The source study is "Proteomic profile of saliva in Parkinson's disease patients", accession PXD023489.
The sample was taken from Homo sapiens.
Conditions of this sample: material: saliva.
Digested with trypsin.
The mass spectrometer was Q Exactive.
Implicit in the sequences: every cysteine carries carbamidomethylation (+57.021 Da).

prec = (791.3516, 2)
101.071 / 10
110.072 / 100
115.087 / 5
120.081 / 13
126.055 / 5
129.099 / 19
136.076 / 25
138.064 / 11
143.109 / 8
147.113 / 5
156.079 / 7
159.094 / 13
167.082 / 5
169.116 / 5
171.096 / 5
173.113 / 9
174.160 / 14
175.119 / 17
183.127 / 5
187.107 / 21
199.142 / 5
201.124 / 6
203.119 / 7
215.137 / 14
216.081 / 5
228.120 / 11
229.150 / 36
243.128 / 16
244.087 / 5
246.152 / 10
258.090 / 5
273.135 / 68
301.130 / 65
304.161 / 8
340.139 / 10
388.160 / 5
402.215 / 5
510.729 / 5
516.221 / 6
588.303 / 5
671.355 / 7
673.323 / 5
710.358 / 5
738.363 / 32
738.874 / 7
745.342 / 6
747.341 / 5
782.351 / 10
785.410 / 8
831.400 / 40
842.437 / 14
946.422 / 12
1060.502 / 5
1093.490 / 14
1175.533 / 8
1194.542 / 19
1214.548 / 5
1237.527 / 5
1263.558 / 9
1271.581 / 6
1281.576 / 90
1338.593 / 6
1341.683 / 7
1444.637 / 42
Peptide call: HYSTFDGTSYTFR, secure, 99%
Mods: none
Calculated mass: 1580.6896 Da
Error: -0.6 ppm
Matched intensity: 55%
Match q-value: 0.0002
Source protein: Mucin-5B (MUC5B, Q9HC84)
Assignments:
101.071 / 10 none
110.072 / 100 imm H
115.087 / 5 none
120.081 / 13 imm F
126.055 / 5 none
129.099 / 19 none
136.076 / 25 imm Y
138.064 / 11 none
143.109 / 8 none
147.113 / 5 none
156.079 / 7 none
159.094 / 13 none
167.082 / 5 none
169.116 / 5 none
171.096 / 5 none
173.113 / 9 none
174.160 / 14 none
175.119 / 17 y1
183.127 / 5 none
187.107 / 21 none
199.142 / 5 none
201.124 / 6 none
203.119 / 7 none
215.137 / 14 none
216.081 / 5 none
228.120 / 11 none
229.150 / 36 none
243.128 / 16 none
244.087 / 5 none
246.152 / 10 none
258.090 / 5 none
273.135 / 68 a2
301.130 / 65 b2
304.161 / 8 none
340.139 / 10 none
388.160 / 5 b3
402.215 / 5 none
510.729 / 5 none
516.221 / 6 none
588.303 / 5 none
671.355 / 7 none
673.323 / 5 y5
710.358 / 5 none
738.363 / 32 none
738.874 / 7 none
745.342 / 6 none
747.341 / 5 none
782.351 / 10 precursor-H2O++
785.410 / 8 none
831.400 / 40 y7
842.437 / 14 none
946.422 / 12 y8
1060.502 / 5 none
1093.490 / 14 y9
1175.533 / 8 none
1194.542 / 19 y10
1214.548 / 5 none
1237.527 / 5 none
1263.558 / 9 y11-H2O
1271.581 / 6 none
1281.576 / 90 y11
1338.593 / 6 none
1341.683 / 7 none
1444.637 / 42 y12